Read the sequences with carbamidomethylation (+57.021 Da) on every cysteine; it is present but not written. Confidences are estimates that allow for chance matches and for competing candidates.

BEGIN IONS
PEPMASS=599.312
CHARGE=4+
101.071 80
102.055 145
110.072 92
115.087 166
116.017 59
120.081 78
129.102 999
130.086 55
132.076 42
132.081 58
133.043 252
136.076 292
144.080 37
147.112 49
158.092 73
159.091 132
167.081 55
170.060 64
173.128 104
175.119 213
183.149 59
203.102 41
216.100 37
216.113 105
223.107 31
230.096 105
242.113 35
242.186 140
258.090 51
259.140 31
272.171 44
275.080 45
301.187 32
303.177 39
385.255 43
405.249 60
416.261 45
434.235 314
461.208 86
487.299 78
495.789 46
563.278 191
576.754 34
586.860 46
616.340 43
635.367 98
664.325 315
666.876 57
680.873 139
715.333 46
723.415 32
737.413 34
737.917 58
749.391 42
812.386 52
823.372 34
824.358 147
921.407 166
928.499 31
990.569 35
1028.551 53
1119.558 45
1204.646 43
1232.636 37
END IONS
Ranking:
1. LKYSQTLRPICLPCTEGTTR, 0.99
Formula: C102H172N30O32S2 | Monoisotopic mass: 2393.2195 Da | Share of listed intensity explained: 45% | Bonds covered: 10 of 19 | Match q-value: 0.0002 | Neutral mass: 2393.219 Da
Ions assigned: 664.33 y6+, 434.24 y4+, 136.08 Y immonium, 133.04 C(cam) immonium, 175.12 y1+, 563.28 y5+, 921.41 y8+, 824.36 y7+, 102.06 E immonium, 242.19 b2+, 680.87 b11++, 461.21 y8++, 101.07 Q immonium, 158.09 y1-NH3+, 405.25 b3+, 737.92 b12++ 13C, 495.79 b8++, 990.57 b8+, 737.41 b12++, 259.14 y2-NH3+

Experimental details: The sample was taken from Rattus norvegicus. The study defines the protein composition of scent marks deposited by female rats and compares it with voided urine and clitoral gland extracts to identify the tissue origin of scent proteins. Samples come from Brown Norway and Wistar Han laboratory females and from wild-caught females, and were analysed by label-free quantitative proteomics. Sample conditions: method: nanoLC-MS/MS, data-dependent acquisition, label-free. Digested with trypsin.